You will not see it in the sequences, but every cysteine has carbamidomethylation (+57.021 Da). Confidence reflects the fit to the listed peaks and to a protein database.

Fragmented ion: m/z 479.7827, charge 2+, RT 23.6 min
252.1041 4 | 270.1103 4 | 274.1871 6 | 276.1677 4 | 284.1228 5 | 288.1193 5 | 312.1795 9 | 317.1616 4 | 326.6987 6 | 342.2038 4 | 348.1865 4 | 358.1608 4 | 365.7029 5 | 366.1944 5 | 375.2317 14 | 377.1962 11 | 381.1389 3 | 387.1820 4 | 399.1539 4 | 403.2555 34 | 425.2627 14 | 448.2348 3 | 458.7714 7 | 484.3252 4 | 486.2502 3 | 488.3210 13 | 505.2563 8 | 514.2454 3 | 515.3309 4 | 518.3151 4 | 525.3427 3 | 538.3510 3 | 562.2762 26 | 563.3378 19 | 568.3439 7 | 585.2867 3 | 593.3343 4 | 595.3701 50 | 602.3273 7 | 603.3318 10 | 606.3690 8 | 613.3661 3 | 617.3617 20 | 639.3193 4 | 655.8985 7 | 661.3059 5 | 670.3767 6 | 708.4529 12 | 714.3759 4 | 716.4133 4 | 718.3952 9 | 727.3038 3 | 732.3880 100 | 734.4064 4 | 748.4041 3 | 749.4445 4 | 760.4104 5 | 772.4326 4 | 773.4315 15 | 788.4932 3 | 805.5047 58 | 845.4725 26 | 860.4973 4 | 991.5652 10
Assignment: LLDELVTR
Probability: 99%
PTMs: none | Elemental formula: C42H75N11O14 | Calculated mass: 957.5495 Da | Intensity explained: 29% | Measured neutral mass: 957.551 Da | Order not shown by the fragments: T7-R8
Peak assignments: y6 = 732.3880, y7 = 845.4725, y5 = 617.3617, y3 = 375.2317, y4 = 488.3210, y6-18 = 714.3759, int LDE = 358.1608, y2 = 276.1677, b3 = 342.2038
Probable second peptide in the scan: DVETGEPLGLIHR, charge 3, m/z 479.26; its peaks: y2 = 312.1795, y3 = 425.2627, y5 = 595.3701, y6 = 708.4529, y7 = 805.5047, y9 = 991.5652

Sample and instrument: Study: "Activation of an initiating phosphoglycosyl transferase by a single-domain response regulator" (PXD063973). This one is from Myxococcus xanthus DK 1622. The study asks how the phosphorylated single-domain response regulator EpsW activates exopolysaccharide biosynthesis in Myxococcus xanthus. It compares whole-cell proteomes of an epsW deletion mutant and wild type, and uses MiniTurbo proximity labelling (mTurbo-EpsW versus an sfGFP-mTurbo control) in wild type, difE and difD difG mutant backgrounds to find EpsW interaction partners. Conditions of this sample: strain: DK1622 background; material: cells. The digest was prepared with trypsin. Which instrument and fragmentation? Orbitrap Exploris 480 and HCD.